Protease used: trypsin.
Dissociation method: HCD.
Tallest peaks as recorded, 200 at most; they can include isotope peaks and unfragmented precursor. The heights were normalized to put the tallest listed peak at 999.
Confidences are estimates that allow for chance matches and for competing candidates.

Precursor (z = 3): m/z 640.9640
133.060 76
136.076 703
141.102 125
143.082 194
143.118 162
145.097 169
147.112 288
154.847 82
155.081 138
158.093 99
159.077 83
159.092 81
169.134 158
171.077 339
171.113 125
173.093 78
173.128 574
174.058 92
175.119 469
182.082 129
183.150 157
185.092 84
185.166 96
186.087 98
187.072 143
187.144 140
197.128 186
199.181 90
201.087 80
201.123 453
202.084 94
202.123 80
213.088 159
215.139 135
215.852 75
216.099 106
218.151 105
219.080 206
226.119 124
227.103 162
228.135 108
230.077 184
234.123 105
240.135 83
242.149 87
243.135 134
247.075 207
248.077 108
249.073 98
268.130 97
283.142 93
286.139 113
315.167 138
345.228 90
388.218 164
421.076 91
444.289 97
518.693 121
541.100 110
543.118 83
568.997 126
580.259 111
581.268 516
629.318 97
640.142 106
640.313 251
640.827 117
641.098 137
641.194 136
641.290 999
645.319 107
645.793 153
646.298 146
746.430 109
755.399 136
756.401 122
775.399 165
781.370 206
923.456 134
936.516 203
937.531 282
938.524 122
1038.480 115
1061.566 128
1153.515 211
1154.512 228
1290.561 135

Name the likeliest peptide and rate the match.
MDIGTLHDDYSNDVVAR [confident, 99%]

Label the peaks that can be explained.
y1+ 175.12, y3+ 345.23, y4+ 444.29, y8+ 923.46, y9+ 1038.48, y10+ 1153.52, y11+ 1290.56, y11++ 645.79, y14++ 781.37, b2+ 247.08, y1-NH3+ 158.09, a2+ 219.08, int(DIG) 286.14, Y immonium 136.08, y11++ isotope 646.30, y10+ isotope 1154.51

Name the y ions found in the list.
y1, y3, y4, y8, y9, y10, y11 and y14.

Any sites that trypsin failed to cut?
No missed cleavages.